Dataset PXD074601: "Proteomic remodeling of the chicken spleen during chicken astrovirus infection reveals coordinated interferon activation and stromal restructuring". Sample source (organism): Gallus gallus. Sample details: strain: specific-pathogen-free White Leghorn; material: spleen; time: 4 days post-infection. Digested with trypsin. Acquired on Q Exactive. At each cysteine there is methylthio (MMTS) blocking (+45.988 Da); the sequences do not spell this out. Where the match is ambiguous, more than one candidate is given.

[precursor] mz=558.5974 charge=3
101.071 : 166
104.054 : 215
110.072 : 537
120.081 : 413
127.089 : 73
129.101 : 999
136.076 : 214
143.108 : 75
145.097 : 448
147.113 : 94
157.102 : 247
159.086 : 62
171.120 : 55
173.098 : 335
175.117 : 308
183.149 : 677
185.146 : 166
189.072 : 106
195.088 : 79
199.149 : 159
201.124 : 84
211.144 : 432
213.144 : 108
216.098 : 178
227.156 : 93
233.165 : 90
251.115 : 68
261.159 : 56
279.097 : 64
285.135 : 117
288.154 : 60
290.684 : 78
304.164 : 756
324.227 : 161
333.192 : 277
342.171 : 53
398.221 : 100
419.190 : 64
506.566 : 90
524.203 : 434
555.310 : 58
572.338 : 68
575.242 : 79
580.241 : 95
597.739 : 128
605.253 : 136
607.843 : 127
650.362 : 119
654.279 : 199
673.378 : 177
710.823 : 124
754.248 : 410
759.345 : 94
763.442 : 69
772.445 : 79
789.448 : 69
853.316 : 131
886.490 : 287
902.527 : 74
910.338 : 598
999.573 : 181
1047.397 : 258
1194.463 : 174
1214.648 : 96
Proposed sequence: GVPIIFHGVCGEDER - 99%
Mods: only the fixed ones
Elemental formula: C72H112N20O22S2
Monoisotopic mass: 1672.7701 Da
Explained intensity: 61%
Species: Gallus gallus
Assignments: 175.12 (y1), 304.16 (y2), 419.19 (y3), 605.25 (y5), 754.25 (y6), 853.32 (y7), 910.34 (y8), 1047.40 (y9), 524.20 (y9^2), 1194.46 (y10), 597.74 (y10^2), 654.28 (y11^2), 710.82 (y12^2), 759.35 (y13^2), 506.57 (y13^3), 902.53 (b9-H2O), 129.10 (a2), 183.15 (internal-PI-CO), 195.09 (internal-HG), 211.14 (internal-PI), 233.17 (internal-IF-CO), 261.16 (internal-IF), 285.14 (internal-FH), 324.23 (internal-PII), 398.22 (internal-IFH), 110.07 (Imm-H), 120.08 (Imm-F)